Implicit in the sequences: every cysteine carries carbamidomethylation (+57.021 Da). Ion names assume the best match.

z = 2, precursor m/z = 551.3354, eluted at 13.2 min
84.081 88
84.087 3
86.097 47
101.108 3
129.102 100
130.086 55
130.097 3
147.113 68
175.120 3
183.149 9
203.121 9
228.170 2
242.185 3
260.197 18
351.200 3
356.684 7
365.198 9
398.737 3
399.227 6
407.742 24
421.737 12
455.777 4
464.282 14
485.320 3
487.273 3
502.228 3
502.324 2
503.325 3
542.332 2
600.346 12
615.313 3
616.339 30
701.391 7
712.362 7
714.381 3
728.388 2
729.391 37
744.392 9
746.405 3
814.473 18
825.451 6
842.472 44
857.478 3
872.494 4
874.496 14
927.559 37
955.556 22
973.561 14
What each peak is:
- y1, 147.113
- y2, 260.197
- y4, 502.324
- y7, 874.496
- y8, 973.561
- b2, 228.170
- b4, 485.320
- b5, 600.346
- b6, 729.391
- b6²⁺, 365.198
- b7, 842.472
- b7²⁺, 421.737
- b8, 955.556
- y1-H2O, 129.102
- y1-NH3, 130.086
- y2-H2O, 242.185
- y7-NH3, 857.478
- b6-NH3, 712.362
- b6-NH3²⁺, 356.684
- b7-NH3, 825.451
- a1, 101.108
- a6, 701.391
- a7, 814.473
- a8, 927.559
- precursor-H2O²⁺, 542.332
- int(TRDE), 502.228
- imm K-NH3, 84.081
- imm L/I, 86.097
Interpretation: KVTRDELLK (confidence 0.99)
Modifications: none
Monoisotopic mass: 1100.6554 Da
Precursor mass error: +0.8 ppm
Share of listed intensity explained: 82%
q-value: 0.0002
Source protein: Trigger factor (tig, A0A1I7NGF0)
Location: 436-444
Order not fixed by the main ion series: T3-R4

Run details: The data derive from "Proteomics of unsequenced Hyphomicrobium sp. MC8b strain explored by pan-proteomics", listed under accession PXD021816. The sample material stems from Hyphomicrobium sp. MC8b. Sample details: strain: MC8b; material: cells; medium: mineral minimal medium; time: exponential phase; genome: PRJEB40967. The digesting enzyme was trypsin. Spectrometer: Q Exactive HF.